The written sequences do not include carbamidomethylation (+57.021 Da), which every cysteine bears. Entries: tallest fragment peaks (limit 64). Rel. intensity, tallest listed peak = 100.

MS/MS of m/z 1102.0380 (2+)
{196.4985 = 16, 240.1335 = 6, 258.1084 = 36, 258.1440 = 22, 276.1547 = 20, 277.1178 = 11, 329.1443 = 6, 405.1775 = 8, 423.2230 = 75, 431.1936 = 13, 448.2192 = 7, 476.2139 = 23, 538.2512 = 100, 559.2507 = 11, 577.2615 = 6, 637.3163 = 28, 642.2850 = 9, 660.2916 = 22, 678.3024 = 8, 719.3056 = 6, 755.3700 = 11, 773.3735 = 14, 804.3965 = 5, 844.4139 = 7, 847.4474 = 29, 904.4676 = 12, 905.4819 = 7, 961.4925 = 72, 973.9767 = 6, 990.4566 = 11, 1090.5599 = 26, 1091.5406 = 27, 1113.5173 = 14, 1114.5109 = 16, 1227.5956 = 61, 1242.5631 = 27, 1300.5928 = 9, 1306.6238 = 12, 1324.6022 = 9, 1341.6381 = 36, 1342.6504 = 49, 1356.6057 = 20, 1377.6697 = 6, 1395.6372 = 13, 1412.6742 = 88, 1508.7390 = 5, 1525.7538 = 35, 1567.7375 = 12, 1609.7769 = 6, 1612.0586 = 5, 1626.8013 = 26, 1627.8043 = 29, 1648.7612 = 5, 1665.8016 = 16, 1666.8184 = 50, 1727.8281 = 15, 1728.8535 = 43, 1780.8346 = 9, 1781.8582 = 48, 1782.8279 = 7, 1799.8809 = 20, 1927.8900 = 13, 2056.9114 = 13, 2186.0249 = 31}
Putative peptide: GAEFATTLANHEGGPLVDFEK (0.99)
Elemental formula: C98H147N25O33
Theoretical neutral mass: 2202.0593 Da
Mass error: +1.0 ppm
Intensity explained: 78%
Bonds covered: 17 of 20
Residues the ladder does not order: G1-E3, P15-L16
Explained peaks:
| m/z | ion |
|---|---|
| 538.2512 | y4 |
| 1412.6742 | y13 |
| 423.2230 | y3 |
| 961.4925 | y9 |
| 1227.5956 | y11 |
| 1342.6504 | y12 13C |
| 1781.8582 | y17-NH3 |
| 1341.6381 | y12 |
| 258.1084 | b3 |
| 1525.7538 | y14 |
| 847.4474 | y7 |
| 1627.8043 | y15 13C |
| 637.3163 | y5 |
| 1242.5631 | b12 |
| 1626.8013 | y15 |
| 1090.5599 | y10 |
| 476.2139 | b5 |
| 258.1440 | y2-H2O |
| 660.2916 | b7-H2O |
| 1356.6057 | b14 |
| 276.1547 | y2 |
| 1114.5109 | b11 13C |
| 1665.8016 | b17 |
| 1727.8281 | y16 |
| 1113.5173 | b11 |
| 773.3735 | b8-H2O |
| 2056.9114 | b20 |
| 1395.6372 | y13-NH3 |
| 1927.8900 | b19 |
| 904.4676 | y8 |
| 559.2507 | b6-H2O |
| 277.1178 | int(EF) |
| 1780.8346 | b18 |
| 1324.6022 | y12-NH3 |
| 405.1775 | b4 |
| 678.3024 | b7 |
| 448.2192 | a5 |
| 844.4139 | b9-H2O |
| 577.2615 | b6 |
| 1609.7769 | y15-NH3 |
| 1648.7612 | b17-NH3 |
| 1508.7390 | y14-NH3 |

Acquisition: Taxon: Sordaria macrospora. The digesting enzyme was trypsin.